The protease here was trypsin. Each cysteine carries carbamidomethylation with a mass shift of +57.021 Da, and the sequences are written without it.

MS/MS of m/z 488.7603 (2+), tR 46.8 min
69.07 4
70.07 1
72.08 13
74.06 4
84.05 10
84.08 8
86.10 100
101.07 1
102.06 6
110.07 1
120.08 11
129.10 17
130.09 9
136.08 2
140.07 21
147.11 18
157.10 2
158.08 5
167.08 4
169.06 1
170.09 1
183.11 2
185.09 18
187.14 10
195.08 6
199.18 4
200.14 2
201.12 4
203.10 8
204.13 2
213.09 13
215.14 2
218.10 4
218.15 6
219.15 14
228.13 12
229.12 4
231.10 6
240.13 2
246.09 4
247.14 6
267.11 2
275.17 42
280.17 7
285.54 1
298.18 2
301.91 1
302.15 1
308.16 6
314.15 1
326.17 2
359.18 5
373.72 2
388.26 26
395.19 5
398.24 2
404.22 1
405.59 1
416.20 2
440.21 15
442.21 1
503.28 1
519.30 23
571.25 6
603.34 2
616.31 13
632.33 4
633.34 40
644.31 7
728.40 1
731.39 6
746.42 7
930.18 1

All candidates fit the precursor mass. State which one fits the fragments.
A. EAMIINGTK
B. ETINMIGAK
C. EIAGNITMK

Candidate B, ETINMIGAK.

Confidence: 99%
Assigned peaks: imm. L/I at 86.10; y3+ at 275.17; y6+ at 633.34; y4+ at 388.26; y5+ at 519.30; y1+ at 147.11; y1-H2O+ at 129.10; b4-H2O+ at 440.21; b2-H2O+ at 213.09; y6-NH3+ at 616.31; IN internal at 228.13; TI-CO internal at 187.14; imm. E-H2O at 84.05; y1-NH3+ at 130.09; imm. K-NH3 at 84.08; a2+ at 203.10; y7+ at 746.42; y2+ at 218.15; b5-H2O+ at 571.25; b2+ at 231.10; a1+ at 102.06; INM internal at 359.18; NM-CO internal at 218.10; NM internal at 246.09; y2-NH3+ at 201.12; imm. T at 74.06; y7++ at 373.72; y2-H2O+ at 200.14; TI internal at 215.14; NMIG internal at 416.20; b3-H2O+ at 326.17; MIG internal at 302.15